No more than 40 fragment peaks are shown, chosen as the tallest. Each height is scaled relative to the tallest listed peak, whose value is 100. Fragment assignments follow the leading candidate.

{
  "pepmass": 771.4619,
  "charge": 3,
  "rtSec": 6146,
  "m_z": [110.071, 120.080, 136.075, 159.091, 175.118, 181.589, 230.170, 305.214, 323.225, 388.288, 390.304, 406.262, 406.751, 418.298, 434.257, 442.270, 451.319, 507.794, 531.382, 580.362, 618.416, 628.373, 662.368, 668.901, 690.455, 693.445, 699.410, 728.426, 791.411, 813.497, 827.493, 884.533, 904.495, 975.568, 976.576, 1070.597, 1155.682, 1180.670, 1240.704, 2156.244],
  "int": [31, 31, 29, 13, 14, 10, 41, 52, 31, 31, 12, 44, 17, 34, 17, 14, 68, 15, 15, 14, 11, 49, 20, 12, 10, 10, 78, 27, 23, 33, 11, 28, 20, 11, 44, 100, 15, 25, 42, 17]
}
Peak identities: W immonium 159.09, whole tag 305.21, a1 406.26, b1 434.26, y1 451.32, y2 580.36, b3 662.37, b6^2 668.90, y3 693.45, b4 791.41, b5 904.50, y5 976.58
Plausible peptides:
#1 [TMTpro]-ELDELK[TMTpro]PWIEK[TMTpro] [99%]
Mods: a TMTpro tag on the N-terminus, a TMTpro tag on K6 and a TMTpro tag on K11
Calculated mass: 2311.3609 Da
Matched intensity: 30%
Bond coverage: 8 of 10
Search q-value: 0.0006
Protein match: U4/U6 small nuclear ribonucleoprotein Prp3 (Prpf3, Q922U1)
Position in protein: 7-17
Taxon: Mus musculus
Measured neutral mass: 2311.364 Da
Residues whose order the peaks leave open: L2-D3, P7-W8

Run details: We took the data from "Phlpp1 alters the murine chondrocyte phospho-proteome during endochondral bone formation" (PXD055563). Taxonomy: Mus musculus. Digestion enzyme: trypsin. Data acquired on Orbitrap Fusion Lumos.